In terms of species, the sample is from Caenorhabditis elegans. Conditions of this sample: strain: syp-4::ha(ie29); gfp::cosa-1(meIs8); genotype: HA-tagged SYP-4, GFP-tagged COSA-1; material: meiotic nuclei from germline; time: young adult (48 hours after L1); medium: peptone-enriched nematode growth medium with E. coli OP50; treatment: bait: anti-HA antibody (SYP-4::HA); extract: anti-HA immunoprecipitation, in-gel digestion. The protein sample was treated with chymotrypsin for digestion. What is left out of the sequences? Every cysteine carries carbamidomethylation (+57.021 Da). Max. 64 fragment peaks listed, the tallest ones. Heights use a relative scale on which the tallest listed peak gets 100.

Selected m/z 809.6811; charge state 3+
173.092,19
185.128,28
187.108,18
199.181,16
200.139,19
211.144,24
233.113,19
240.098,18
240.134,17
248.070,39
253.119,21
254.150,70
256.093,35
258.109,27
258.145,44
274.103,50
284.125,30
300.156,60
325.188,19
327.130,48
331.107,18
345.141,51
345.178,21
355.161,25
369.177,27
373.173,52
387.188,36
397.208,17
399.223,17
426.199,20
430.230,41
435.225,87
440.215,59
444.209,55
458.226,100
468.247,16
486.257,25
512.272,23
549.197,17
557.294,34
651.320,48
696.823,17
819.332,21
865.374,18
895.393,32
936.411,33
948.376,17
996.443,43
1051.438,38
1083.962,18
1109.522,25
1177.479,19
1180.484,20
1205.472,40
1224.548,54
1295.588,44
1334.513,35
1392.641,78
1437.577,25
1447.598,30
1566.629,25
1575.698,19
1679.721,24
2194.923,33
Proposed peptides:
1. SCTAEAKIEGAEEDASRMEEVD: 0.90
Mods: only the fixed ones; Calculated monoisotopic mass: 2426.0213 Da; Source protein: Heat shock protein 90 (hsp-90, Q18688); Location: 681-702; Protein's organism: Caenorhabditis elegans; Termini: one end was not made by the enzyme; Residues the ladder does not order: S1-C2, T3-E5, A6-K7, G10-E12, S16-E20, V21-D22
Peak annotations:
173.092,19 [?]
185.128,28 [?]
187.108,18 [?]
199.181,16 [?]
200.139,19 [?]
211.144,24 [?]
233.113,19 [y2]
240.098,18 [?]
240.134,17 [?]
248.070,39 [b2]
253.119,21 [?]
254.150,70 [?]
256.093,35 [?]
258.109,27 [?]
258.145,44 [?]
274.103,50 [?]
284.125,30 [?]
300.156,60 [?]
325.188,19 [?]
327.130,48 [?]
331.107,18 [b3-18]
345.141,51 [?]
345.178,21 [?]
355.161,25 [?]
369.177,27 [?]
373.173,52 [?]
387.188,36 [?]
397.208,17 [?]
399.223,17 [?]
426.199,20 [?]
430.230,41 [?]
435.225,87 [?]
440.215,59 [?]
444.209,55 [?]
458.226,100 [?]
468.247,16 [?]
486.257,25 [?]
512.272,23 [?]
549.197,17 [b5]
557.294,34 [?]
651.320,48 [?]
696.823,17 [?]
819.332,21 [?]
865.374,18 [y7]
895.393,32 [y16-18^2]
936.411,33 [y8]
948.376,17 [?]
996.443,43 [?]
1051.438,38 [y9]
1083.962,18 [?]
1109.522,25 [?]
1177.479,19 [?]
1180.484,20 [y10]
1205.472,40 [?]
1224.548,54 [?]
1295.588,44 [?]
1334.513,35 [?]
1392.641,78 [?]
1437.577,25 [y13]
1447.598,30 [?]
1566.629,25 [y14]
1575.698,19 [?]
1679.721,24 [y15]
2194.923,33 [b20]